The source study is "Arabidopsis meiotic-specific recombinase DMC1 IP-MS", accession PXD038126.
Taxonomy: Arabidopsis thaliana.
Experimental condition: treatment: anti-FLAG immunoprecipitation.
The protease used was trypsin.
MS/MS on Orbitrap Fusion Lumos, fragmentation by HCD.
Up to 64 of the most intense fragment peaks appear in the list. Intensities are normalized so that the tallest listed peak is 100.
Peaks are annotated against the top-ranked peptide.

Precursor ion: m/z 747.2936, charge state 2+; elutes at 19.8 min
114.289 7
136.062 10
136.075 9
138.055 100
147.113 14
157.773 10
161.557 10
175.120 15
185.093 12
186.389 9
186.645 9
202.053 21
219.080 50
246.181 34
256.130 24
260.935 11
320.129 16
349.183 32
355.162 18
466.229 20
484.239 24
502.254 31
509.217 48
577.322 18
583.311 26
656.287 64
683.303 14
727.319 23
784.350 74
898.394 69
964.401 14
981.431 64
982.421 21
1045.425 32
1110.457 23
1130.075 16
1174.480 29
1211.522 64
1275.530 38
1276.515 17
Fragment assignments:
mz,ion
175.120,y1
349.183,y3
509.217,y4
656.287,y5
727.319,y6
784.350,y7
898.394,y8
1045.425,y9
1174.480,y10
1275.530,y11
219.080,b2
320.129,b3
355.162,y6-18^2+
981.431,y9-64
1211.522,y11-64
256.130,b3-64
Leading candidate: AM(ox)TEM(ox)NGAFC(cam)SSR
Assignment confidence: 99%
Calculated monoisotopic mass: 1492.5745 Da; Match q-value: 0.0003; Measured neutral mass: 1492.573 Da; Order not fixed by the main ion series: A1-M2